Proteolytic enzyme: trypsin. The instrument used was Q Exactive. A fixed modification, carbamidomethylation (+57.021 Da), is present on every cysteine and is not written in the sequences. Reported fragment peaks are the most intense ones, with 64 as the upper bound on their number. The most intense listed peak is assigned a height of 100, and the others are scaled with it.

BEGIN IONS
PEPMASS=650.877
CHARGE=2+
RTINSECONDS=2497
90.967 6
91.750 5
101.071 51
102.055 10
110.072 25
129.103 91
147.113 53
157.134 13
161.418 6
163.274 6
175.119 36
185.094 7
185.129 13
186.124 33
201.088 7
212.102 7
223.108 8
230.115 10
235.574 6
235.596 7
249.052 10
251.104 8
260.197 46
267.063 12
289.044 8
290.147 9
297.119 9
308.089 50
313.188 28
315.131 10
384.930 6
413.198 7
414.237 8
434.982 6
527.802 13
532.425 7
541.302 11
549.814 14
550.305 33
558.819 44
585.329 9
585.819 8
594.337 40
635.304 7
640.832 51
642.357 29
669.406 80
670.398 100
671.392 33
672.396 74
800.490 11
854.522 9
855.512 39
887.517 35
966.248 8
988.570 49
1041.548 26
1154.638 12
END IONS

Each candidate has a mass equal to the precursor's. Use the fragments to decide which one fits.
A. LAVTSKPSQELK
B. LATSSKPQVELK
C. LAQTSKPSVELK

Answer C: LAQTSKPSVELK. The matched b and y ions number 7 for A, 7 for B and 13 for C.

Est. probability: 0.99
Peak annotations: 147.113: y1 | 260.197: y2 | 672.396: y6 | 800.490: y7 | 887.517: y8 | 988.570: y9 | 558.819: y10(2+) | 594.337: y11(2+) | 185.129: b2 | 313.188: b3 | 414.237: b4 | 1041.548: b10 | 1154.638: b11 | 129.103: y1-H2O | 549.814: y10-H2O(2+) | 550.305: y10-NH3(2+) | 585.329: y11-H2O(2+) | 585.819: y11-NH3(2+) | 157.134: a2 | 642.357: p-NH3(2+) | 185.094: PS internal | 212.102: QT-H2O internal | 230.115: QT internal | 101.071: Q immonium | 102.055: E immonium